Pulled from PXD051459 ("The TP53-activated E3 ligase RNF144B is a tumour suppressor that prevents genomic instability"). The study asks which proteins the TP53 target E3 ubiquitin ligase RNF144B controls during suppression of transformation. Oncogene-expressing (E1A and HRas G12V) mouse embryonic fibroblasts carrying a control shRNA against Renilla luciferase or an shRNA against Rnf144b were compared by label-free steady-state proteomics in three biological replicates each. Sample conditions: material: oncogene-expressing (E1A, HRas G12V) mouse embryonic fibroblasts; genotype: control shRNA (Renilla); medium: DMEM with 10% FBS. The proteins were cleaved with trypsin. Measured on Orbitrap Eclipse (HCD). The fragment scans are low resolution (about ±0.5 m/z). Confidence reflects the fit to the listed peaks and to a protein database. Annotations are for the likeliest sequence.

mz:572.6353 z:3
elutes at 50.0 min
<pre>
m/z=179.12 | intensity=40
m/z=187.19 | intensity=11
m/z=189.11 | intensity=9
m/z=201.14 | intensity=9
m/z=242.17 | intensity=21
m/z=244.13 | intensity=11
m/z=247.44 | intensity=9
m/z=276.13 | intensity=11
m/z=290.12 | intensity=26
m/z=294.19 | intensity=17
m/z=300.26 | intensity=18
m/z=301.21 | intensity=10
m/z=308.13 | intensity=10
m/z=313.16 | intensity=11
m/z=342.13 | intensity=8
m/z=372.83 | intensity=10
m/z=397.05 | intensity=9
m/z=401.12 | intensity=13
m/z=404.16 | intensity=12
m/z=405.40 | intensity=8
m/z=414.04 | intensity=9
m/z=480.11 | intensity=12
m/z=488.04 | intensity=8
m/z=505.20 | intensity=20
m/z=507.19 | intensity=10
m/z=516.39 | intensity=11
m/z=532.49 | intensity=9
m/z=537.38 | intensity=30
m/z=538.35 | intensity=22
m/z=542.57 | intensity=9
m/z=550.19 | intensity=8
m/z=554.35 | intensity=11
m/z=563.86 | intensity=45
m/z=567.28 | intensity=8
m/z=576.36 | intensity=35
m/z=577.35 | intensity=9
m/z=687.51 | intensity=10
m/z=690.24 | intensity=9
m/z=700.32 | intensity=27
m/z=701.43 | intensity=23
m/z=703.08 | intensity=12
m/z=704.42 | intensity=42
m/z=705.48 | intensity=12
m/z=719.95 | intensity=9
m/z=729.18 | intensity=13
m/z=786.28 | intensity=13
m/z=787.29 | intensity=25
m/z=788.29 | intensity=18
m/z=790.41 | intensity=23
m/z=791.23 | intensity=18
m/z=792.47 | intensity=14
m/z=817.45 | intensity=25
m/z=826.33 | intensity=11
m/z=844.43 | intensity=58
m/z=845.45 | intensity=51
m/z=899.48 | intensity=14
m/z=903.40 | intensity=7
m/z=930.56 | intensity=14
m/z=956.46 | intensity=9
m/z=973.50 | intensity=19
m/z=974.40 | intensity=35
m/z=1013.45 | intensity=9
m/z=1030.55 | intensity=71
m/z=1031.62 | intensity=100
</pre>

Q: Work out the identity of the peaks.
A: {"276.13": "y2", "505.20": "y4", "576.36": "y5", "704.42": "y6", "817.45": "y7", "930.56": "y8", "563.86": "y10^2+", "729.18": "y14^2+", "189.11": "b2", "786.28": "b9", "899.48": "b10", "242.17": "b3-18", "313.16": "b4-18", "687.51": "b8 or y6-17", "577.35": "y5 13C", "705.48": "y6 13C"}

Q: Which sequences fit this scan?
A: STAADSGPVLLQAQTTR (prob. 99%)

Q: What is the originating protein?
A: Transducin beta-like protein 3 (Tbl3, Q8C4J7), residues 459 to 475.

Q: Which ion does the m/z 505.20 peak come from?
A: m/z 505.20 is due to y4, that is, the last 4 residues (QTTR), charge 1+.

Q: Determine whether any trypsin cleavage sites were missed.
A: None.